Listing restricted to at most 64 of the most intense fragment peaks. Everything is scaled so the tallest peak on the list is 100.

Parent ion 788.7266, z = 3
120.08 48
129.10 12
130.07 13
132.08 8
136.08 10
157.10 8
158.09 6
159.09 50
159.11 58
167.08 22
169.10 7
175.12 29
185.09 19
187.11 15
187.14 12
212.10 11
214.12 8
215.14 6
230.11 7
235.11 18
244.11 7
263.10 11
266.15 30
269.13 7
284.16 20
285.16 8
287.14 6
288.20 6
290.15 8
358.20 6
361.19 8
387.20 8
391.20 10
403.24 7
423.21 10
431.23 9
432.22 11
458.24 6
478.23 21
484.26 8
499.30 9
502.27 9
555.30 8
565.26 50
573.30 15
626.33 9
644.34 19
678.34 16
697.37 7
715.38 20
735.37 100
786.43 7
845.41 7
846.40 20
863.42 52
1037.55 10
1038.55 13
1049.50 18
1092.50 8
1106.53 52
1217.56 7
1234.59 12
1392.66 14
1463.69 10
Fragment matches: immonium F 120.08; int PS-CO 157.10; y1-NH3 158.09; immonium W 159.09; a2 159.11; int PS-H2O 167.08; b2-H2O 169.10; y1 175.12; int PS 185.09; b2 187.11; int TQ-H2O 212.10; int AAA 214.12; int TQ 230.11; int GW 244.11; b3-H2O 266.15; b3 284.16; int AAAA 285.16; y2-NH3 287.14; int FAA 290.15; int FAAA 361.19; y3 391.20; y8-H2O²⁺ 423.21; int PSVF 431.23; y4 478.23; int PSVFA 502.27; y5 565.26; int PSVFAA 573.30; y6 678.34; y7 735.37; y8-H2O 845.41; y8-NH3 846.40; y8 863.42; y9 1049.50; y10 1106.53; y11-NH3 1217.56; y11 1234.59; y13 1392.66; y14 1463.69
Suggested sequence: SVPSVFAAAAAGTQGWQGLSSSER
Confidence: 99%
Modified residues: none
Formula: C102H158N30O35
Calculated monoisotopic mass: 2363.1506 Da
Precursor mass error: +3.1 ppm
Share of listed intensity explained: 76%
Bonds covered: 14 of 23
Source protein: Angiomotin-like protein 2 (AMOTL2, Q9Y2J4)
Protein positions: 667-690
Measured neutral mass: 2363.158 Da
Residues the ladder does not order: S1-V2, S4-A10, G12-T13, S22-E23

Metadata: The sample was sourced from Homo sapiens. Conditions of this sample: strain: HEK293T; material: cells; genotype: Flag-YAP with HA-TAK1 overexpression; extract: anti-Flag immunoprecipitate (YAP). The protein sample was treated with trypsin for digestion. Instrument: LTQ Orbitrap Elite (fragmentation by HCD).